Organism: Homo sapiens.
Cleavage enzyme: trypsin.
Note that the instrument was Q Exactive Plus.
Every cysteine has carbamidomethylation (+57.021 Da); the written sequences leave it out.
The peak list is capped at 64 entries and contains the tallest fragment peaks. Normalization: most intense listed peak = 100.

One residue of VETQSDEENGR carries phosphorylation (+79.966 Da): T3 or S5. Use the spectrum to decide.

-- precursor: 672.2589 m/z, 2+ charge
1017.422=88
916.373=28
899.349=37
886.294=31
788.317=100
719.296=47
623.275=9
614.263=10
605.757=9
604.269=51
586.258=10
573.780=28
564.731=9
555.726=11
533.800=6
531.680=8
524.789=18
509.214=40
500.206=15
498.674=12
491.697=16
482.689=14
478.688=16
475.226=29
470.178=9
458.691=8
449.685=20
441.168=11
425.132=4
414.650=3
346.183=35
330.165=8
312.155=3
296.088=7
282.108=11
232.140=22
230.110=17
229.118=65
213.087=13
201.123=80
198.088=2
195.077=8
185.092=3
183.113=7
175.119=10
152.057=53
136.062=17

Site assignment: S5 (VETQS[Phospho]DEENGR). The ion evidence from b3 at 330.165 and y7 at 886.294 matches a modified S5 and not a modification on T3.

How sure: near certain, 99%
Annotated peaks: y1 at 175.119; y2 at 232.140; y3 at 346.183; y4 at 475.226; y5 at 604.269; y6 at 719.296; y7 at 886.294; b2 at 229.118; b3 at 330.165; y5-H2O at 586.258; y7-H3PO4 at 788.317; y8-H3PO4 at 916.373; y8-H3PO4²⁺ at 458.691; y8-H2O²⁺ at 498.674; y9-H3PO4 at 1017.422; y9-H3PO4²⁺ at 509.214; b3-H2O at 312.155; a2 at 201.123; p-H3PO4²⁺ at 623.275